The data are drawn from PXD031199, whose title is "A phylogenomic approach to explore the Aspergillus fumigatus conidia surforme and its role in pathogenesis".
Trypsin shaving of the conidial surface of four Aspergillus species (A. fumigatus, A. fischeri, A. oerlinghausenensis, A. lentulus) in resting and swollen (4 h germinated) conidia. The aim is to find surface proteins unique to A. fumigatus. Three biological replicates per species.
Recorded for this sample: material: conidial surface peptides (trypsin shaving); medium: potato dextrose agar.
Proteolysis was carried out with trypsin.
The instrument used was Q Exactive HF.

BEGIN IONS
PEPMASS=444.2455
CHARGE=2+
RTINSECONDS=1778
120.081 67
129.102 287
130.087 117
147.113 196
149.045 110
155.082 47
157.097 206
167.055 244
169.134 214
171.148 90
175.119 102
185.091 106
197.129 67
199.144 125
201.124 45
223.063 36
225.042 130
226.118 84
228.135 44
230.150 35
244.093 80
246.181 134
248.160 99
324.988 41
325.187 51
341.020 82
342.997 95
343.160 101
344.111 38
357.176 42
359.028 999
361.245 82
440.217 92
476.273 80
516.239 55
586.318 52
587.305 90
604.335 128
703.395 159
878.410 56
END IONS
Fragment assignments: 147.11 is y1 +K, 248.16 is y2 +T, 361.25 is y3 +L, 476.27 is y4 +D, 604.34 is y5 +Q, 703.40 is y6 +V, 185.09 is b2 +SP, 129.10 is y1-H2O, 130.09 is y1-NH3, 230.15 is y2-H2O, 586.32 is y5-H2O, 587.31 is y5-NH3, 157.10 is a2, 325.19 is int(PVQ), 343.16 is int(VQD), 357.18 is int(QDL), 440.22 is int(PVQD)
Proposed peptide: SPVQDLTK (99%)
PTMs: none
Formula: C38H66N10O14
Bond coverage: 6 of 7
Cleavage: one end was not made by the enzyme
Residues whose order the peaks leave open: S1-P2